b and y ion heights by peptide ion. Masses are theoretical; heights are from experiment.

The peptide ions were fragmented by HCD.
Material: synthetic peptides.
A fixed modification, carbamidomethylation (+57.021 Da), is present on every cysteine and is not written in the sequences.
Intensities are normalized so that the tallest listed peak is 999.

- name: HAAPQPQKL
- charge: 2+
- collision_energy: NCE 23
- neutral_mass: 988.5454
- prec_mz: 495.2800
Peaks
132.10 | 25 y1; 209.10 | 585 b2; 253.13 | 27 b5^2+; 260.20 | 353 y2; 280.14 | 325 b3
301.66 | 32 b6^2+; 365.69 | 40 b7^2+; 388.26 | 24 y3; 429.73 | 113 b8^2+; 485.31 | 402 y4
505.25 | 999 b5; 602.30 | 38 b6; 613.37 | 21 y5; 710.42 | 454 y6; 730.36 | 877 b7
781.46 | 631 y7; 852.49 | 352 y8; 858.46 | 31 b8
END

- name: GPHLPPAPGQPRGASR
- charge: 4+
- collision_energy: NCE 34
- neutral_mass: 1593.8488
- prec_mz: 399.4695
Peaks
155.08 | 27 b2; 175.12 | 115 y1; 251.64 | 85 b5^2+; 292.14 | 44 b3; 300.17 | 42 b6^2+
309.17 | 114 y9^3+; 322.19 | 51 y6^2+; 333.19 | 9 y3; 335.69 | 9 b7^2+; 386.21 | 17 y7^2+
390.21 | 41 y4; 405.22 | 43 b4; 414.73 | 184 y8^2+; 463.25 | 999 y9^2+; 498.77 | 97 y10^2+
502.28 | 130 b5; 513.28 | 7 y15^3+; 547.30 | 85 y11^2+; 643.36 | 8 y6; 670.37 | 15 b7
END

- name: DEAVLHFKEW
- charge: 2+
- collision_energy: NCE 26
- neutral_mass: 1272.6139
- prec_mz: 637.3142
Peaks
205.10 | 390 y1; 245.08 | 555 b2; 316.11 | 999 b3; 334.14 | 128 y2; 373.68 | 54 y5^2+
415.18 | 531 b4; 430.23 | 92 y6^2+; 462.23 | 222 y3; 470.75 | 15 b8^2+; 479.76 | 161 y7^2+
515.28 | 489 y8^2+; 528.27 | 142 b5; 535.27 | 511 b9^2+; 579.80 | 304 y9^2+; 609.30 | 403 y4
665.33 | 322 b6; 746.36 | 775 y5; 812.39 | 237 b7; 859.45 | 722 y6; 940.49 | 368 b8
958.51 | 225 y7; 1029.55 | 228 y8; 1069.53 | 282 b9
END

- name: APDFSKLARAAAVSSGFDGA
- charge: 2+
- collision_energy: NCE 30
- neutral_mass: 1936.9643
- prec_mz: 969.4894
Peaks
147.08 | 112 y2; 169.10 | 161 b2; 262.10 | 279 y3; 284.12 | 500 b3; 409.17 | 132 y4
431.19 | 255 b4; 466.19 | 122 y5; 518.22 | 176 b5; 553.23 | 314 y6; 564.81 | 149 b11^2+
600.33 | 389 b12^2+; 640.26 | 569 y7; 646.32 | 265 b6; 649.86 | 323 b13^2+; 693.38 | 229 b14^2+
736.90 | 198 b15^2+; 739.33 | 145 y8; 759.40 | 217 b7; 765.41 | 338 b16^2+; 810.36 | 107 y9
827.93 | 159 y17^2+; 830.44 | 129 b8; 838.94 | 377 b17^2+; 885.44 | 116 y18^2+; 896.45 | 999 b18^2+
924.97 | 274 b19^2+; 933.97 | 210 y19^2+; 986.54 | 214 b9; 1057.58 | 119 b10; 1108.54 | 139 y12
1128.62 | 353 b11; 1179.58 | 414 y13; 1199.65 | 393 b12; 1292.66 | 377 y14; 1298.72 | 748 b13
1385.75 | 175 b14; 1420.75 | 159 y15; 1472.79 | 87 b15; 1507.79 | 182 y16; 1529.81 | 108 b16
END

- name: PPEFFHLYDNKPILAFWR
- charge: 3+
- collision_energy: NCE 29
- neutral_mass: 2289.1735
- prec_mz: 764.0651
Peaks
175.12 | 65 y1; 324.16 | 31 b3; 361.20 | 20 y2; 378.18 | 62 b6^2+; 434.72 | 56 b7^2+
451.77 | 110 y7^2+; 471.22 | 27 b4; 508.27 | 40 y3; 572.83 | 56 y9^2+; 573.77 | 78 b9^2+
579.30 | 100 y4; 618.29 | 53 b5; 630.79 | 89 b10^2+; 692.39 | 165 y5; 694.84 | 200 b11^2+
711.88 | 44 y11^2+; 755.35 | 147 b6; 768.42 | 20 y12^2+; 799.90 | 17 b13^2+; 805.47 | 69 y6
836.95 | 52 y13^2+; 856.45 | 17 b14^2+; 868.44 | 108 b7; 902.52 | 999 y7; 910.49 | 28 y14^2+
984.02 | 39 y15^2+; 1031.50 | 60 b8; 1048.54 | 37 y16^2+; 1097.07 | 139 y17^2+; 1144.66 | 27 y9
1146.53 | 107 b9; 1259.69 | 44 y10; 1260.57 | 57 b10; 1388.66 | 42 b11; 1422.75 | 45 y11
END

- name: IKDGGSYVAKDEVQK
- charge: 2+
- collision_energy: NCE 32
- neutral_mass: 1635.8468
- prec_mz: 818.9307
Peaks
147.11 | 188 y1; 242.19 | 300 b2; 275.17 | 371 y2; 357.21 | 302 b3; 374.24 | 201 y3
414.23 | 71 b4; 503.28 | 310 y4; 558.29 | 118 b6; 618.31 | 272 y5; 640.83 | 299 y12^2+
681.85 | 111 b13^2+; 698.34 | 781 y13^2+; 721.35 | 101 b7; 745.88 | 242 b14^2+; 746.40 | 307 y6
762.39 | 999 y14^2+; 817.44 | 501 y7; 820.42 | 285 b8; 891.46 | 169 b9; 916.51 | 289 y8
1079.57 | 255 y9; 1134.58 | 148 b11; 1166.61 | 127 y10; 1263.62 | 172 b12; 1280.65 | 460 y12
1362.69 | 223 b13; 1395.68 | 965 y13
END

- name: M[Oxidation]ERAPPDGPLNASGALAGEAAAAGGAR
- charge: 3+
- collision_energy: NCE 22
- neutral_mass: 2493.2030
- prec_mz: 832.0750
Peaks
175.12 | 19 y1; 246.16 | 9 y2; 303.18 | 24 y3; 360.20 | 87 y4; 431.24 | 77 y5
433.19 | 9 b3; 484.22 | 9 b9^2+; 502.27 | 97 y6; 504.22 | 47 b4; 507.77 | 22 y12^2+
540.76 | 20 b10^2+; 571.80 | 8 y14^2+; 573.31 | 112 y7; 597.78 | 41 b11^2+; 601.28 | 13 b5
615.32 | 19 y15^2+; 633.30 | 152 b12^2+; 644.35 | 111 y8; 676.82 | 45 b13^2+; 705.33 | 60 b14^2+
740.85 | 258 b15^2+; 773.39 | 67 y9; 797.39 | 253 b16^2+; 813.36 | 47 b7; 830.41 | 471 y10
832.91 | 999 b17^2+; 861.42 | 48 b18^2+; 870.38 | 24 b8; 901.45 | 279 y11; 925.94 | 66 b19^2+
947.47 | 16 y22^2+; 961.46 | 57 b20^2+; 996.00 | 20 y23^2+; 996.98 | 50 b21^2+; 1014.53 | 85 y12
1032.49 | 44 b22^2+; 1068.01 | 31 b23^2+; 1080.51 | 26 b10; 1085.57 | 23 y13; 1096.52 | 16 b24^2+
1125.03 | 14 b25^2+; 1142.59 | 56 y14; 1194.56 | 19 b11; 1229.62 | 58 y15; 1265.59 | 14 b12
1300.66 | 14 y16; 1414.70 | 15 y17
END

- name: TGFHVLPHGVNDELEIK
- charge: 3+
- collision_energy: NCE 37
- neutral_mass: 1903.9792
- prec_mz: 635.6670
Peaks
147.11 | 999 y1; 159.08 | 213 b2; 260.20 | 729 y2; 389.24 | 125 y3; 443.20 | 520 b4
445.24 | 233 b8^2+; 473.75 | 423 b9^2+; 502.32 | 159 y4; 542.27 | 660 b5; 577.30 | 257 y10^2+
580.30 | 176 b11^2+; 625.82 | 177 y11^2+; 631.37 | 148 y5; 637.82 | 623 b12^2+; 655.36 | 773 b6
702.34 | 721 b13^2+; 746.39 | 98 y6; 752.41 | 167 b7; 758.88 | 118 b14^2+; 823.40 | 57 b15^2+
860.44 | 229 y7; 889.47 | 101 b8; 946.49 | 52 b9; 959.50 | 79 y8; 1016.53 | 422 y9
1045.56 | 57 b10; 1153.58 | 122 y10; 1250.64 | 147 y11; 1363.72 | 50 y12
END

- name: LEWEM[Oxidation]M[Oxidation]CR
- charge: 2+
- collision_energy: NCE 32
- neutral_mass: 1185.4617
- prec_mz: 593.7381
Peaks
175.12 | 211 y1; 243.13 | 999 b2; 315.11 | 36 y4^2+; 335.15 | 171 y2; 379.64 | 69 y5^2+
429.21 | 113 b3; 472.67 | 612 y6^2+; 482.18 | 327 y3; 558.26 | 46 b4; 629.22 | 688 y4
758.26 | 881 y5; 944.34 | 886 y6; 1073.38 | 121 y7
END

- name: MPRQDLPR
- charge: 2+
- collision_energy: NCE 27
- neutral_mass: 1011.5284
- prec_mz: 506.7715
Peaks
175.12 | 380 y1; 272.17 | 98 y2; 314.65 | 16 b5^2+; 385.26 | 968 y3; 392.72 | 107 y6^2+
628.29 | 999 b5; 741.37 | 151 b6; 838.42 | 41 b7
END

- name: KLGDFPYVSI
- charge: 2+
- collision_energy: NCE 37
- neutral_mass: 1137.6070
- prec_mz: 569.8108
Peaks
132.10 | 536 y1; 219.13 | 999 y2; 242.19 | 15 b2; 299.21 | 32 b3; 318.20 | 19 y3
329.68 | 39 b6^2+; 414.23 | 147 b4; 561.30 | 662 b5; 578.32 | 11 y5; 658.36 | 105 b6
821.42 | 458 b7; 920.49 | 117 b8; 1007.52 | 26 b9
END

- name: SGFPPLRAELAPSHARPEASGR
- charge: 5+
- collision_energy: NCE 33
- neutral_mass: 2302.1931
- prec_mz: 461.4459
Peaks
145.06 | 29 b2; 175.12 | 29 y1; 292.13 | 40 b3; 327.51 | 36 y9^3+; 356.52 | 10 y10^3+
386.71 | 9 y7^2+; 388.87 | 116 y11^3+; 390.21 | 19 y4; 412.55 | 15 y12^3+; 422.23 | 71 y8^2+
490.75 | 70 y9^2+; 534.27 | 101 y10^2+; 568.97 | 11 y16^3+; 582.80 | 323 y11^2+; 606.66 | 52 y17^3+
616.30 | 38 y6; 618.32 | 45 y12^2+; 639.01 | 999 y18^3+; 671.36 | 126 y19^3+; 674.86 | 22 y13^2+
739.38 | 8 y14^2+; 739.39 | 8 y21^3+; 774.90 | 20 y15^2+
END